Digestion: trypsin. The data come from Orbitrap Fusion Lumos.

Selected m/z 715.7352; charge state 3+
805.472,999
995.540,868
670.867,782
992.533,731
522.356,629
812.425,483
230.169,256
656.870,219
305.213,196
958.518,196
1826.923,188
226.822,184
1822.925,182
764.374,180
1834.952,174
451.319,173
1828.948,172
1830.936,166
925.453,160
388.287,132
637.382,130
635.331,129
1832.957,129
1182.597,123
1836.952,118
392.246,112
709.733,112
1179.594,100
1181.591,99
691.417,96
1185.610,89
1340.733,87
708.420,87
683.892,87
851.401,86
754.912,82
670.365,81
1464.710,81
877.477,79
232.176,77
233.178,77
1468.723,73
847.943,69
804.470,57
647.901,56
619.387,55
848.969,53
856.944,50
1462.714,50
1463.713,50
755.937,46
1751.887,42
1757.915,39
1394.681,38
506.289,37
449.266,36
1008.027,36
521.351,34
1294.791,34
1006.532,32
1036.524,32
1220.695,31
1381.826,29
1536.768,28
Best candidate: [+304.2071]-SGGEESGK[+304.2071]PADAK[+304.2071], 99%
Mods: a TMTpro tag on the N-terminus, a TMTpro tag on K8 and a TMTpro tag on K13
Chemical formula: C73[13C]21H156N18[15N]6O31
Theoretical neutral mass: 2144.1895 Da
Precursor error: -2.7 ppm
Species: Bdellovibrio bacteriovorus
Observed mass: 2144.184 Da
Termini: one end was not made by the enzyme
Residues the ladder does not order: none
Annotation:
intact tag 305.21
b1 392.25
b2 449.27
y1 451.32
b3 506.29
y2 522.36
y6++ 619.39
b4 635.33
y3 637.38
y7++ 647.90
b8++ 670.87
y8++ 691.42
y4 708.42
p-H2O+++ 709.73
b10++ 754.91
y9++ 755.94
b5 764.37
y5 805.47
b11++ 812.43
b12++ 847.94
y11++ 848.97
b6 851.40
y12++ 877.48
y7 1294.79
b8 1340.73
y8 1381.83